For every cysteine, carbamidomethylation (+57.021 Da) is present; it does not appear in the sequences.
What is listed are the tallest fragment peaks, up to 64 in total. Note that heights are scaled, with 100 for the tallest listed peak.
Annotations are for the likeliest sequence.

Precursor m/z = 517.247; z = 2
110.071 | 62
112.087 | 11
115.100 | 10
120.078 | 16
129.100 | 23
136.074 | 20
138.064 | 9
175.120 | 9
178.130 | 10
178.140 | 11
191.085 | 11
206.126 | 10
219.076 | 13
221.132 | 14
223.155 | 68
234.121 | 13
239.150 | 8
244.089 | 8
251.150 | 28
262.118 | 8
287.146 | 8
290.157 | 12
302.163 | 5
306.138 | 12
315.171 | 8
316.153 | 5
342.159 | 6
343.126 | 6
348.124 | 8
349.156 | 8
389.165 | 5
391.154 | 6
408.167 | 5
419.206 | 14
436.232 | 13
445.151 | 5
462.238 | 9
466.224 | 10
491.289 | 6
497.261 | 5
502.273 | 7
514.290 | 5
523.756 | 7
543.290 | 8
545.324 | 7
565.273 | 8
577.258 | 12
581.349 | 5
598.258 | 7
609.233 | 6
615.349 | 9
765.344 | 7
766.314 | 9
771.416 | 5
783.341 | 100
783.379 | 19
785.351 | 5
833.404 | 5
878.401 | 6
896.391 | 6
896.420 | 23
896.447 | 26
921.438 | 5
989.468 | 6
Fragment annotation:
110.071 → imm(H)
112.087 → imm(R-NH3)
120.078 → imm(F)
175.120 → y1
223.155 → a2
251.150 → b2
262.118 → NF internal
348.124 → SME internal
419.206 → y3-NH3
436.232 → y3
565.273 → y4
598.258 → b5
765.344 → y6-H2O
766.314 → y6-NH3
783.341 → y6
896.420 → y7
Putative peptide: HISMENFR
Conf.: 99%
PTMs: none; Intensity explained: 48%; Order taken from the database: S3-M4, N6-F7

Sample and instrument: Origin (species): Mus musculus. The study seeks interaction partners of the testis serine protease PRSS37. GFP immunoprecipitations from testis lysates of PRSS37-EGFP knock-in heterozygous mice (three) were compared with those from pAcr-EGFP transgenic mice (three), which served as negative controls for nonspecific binding to anti-GFP beads. Experimental condition: material: testis; genotype: PRSS37-EGFP knock-in heterozygous; extract: anti-GFP immunoprecipitation. Protease: trypsin. Spectra were acquired on TripleTOF 5600.